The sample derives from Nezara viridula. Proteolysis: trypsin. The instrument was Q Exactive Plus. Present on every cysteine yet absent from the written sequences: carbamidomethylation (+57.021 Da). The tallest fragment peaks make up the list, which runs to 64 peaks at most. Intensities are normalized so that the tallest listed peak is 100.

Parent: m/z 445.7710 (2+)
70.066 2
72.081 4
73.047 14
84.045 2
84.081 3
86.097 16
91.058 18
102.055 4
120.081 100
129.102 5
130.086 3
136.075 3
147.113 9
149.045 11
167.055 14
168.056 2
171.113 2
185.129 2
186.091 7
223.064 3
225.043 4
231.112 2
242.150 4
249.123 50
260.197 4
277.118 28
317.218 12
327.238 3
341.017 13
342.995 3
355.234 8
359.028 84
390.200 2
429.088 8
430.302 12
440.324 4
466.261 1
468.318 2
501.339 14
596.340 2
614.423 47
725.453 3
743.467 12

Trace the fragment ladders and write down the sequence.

The precursor appears at m/z 445.7710 with charge 2+; its neutral mass is 889.527 Da.

Reading from the C-terminal end, the y series starts at water plus a proton (19.018):
y1 147.113: +128.095 = K
y2 260.197: +113.084 = L/I
y3 317.218: +57.021 = G
y4 430.302: +113.084 = L/I
y5 501.339: +71.037 = A
y6 614.423: +113.084 = L/I
y7 743.467: +129.044 = E
Last y ion to MH+: 147.07 = F

b series, reading in from the N-terminus, initial value a proton (1.007):
b2 277.118: +276.111 = a mass that would fit E + F
b3 390.200: +113.082 = L/I

Matched to FELALGLK, 889.527 Da calc. The ladders do not distinguish L from I.

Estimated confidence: 99%
Marked peaks: 84.05: Imm-E-H2O | 84.08: Imm-K-NH3 | 86.10: Imm-L/I | 102.06: Imm-E | 120.08: Imm-F | 129.10: y1-H2O | 130.09: y1-NH3 | 147.11: y1 | 171.11: int. LG | 185.13: int. LA | 242.15: int. ALG | 249.12: a2 | 260.20: y2 | 277.12: b2 | 317.22: y3 | 355.23: int. LALG | 390.20: b3 | 430.30: y4 | 501.34: y5 | 614.42: y6 | 725.45: y7-H2O | 743.47: y7